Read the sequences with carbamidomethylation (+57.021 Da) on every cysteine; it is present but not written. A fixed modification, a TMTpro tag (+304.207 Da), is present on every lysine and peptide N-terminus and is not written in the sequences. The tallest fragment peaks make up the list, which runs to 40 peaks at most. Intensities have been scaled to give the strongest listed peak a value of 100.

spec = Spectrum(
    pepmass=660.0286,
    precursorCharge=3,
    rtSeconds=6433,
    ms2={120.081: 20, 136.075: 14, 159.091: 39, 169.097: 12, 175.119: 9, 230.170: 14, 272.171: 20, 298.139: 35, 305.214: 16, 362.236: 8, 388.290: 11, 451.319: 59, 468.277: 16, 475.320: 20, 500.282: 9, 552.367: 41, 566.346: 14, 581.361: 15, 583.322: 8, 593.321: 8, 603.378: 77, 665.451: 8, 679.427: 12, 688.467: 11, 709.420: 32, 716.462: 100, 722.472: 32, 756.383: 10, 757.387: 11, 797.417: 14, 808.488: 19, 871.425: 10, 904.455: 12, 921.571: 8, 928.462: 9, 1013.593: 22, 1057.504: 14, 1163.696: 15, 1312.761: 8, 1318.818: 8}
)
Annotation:
175.119	y1
272.171	y2
500.282	y4
871.425	y7
1057.504	y8
468.277	b1
581.361	b2
709.420	b3
808.488	b4
921.571	b5
136.075	imm(Y)
159.091	imm(W)
305.214	tag ion
Ranked matches:
1. YLQVLWQQDVEPR (prob. 99%)
Modified residues: only the fixed ones; Chemical formula: C85[13C]7H141N21[15N]2O25; Share of listed intensity explained: 27%; Protein match: Ankyrin repeat domain-containing protein 54 (Ankrd54, Q91WK7); Residues: 66-78; Measured neutral mass: 1977.064 Da

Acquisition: The sample material stems from Mus musculus. Experimental condition: material: chondrocytes; extract: total protein (unenriched); fraction: 01. The proteins had been digested by trypsin. Spectra were acquired on Orbitrap Fusion Lumos.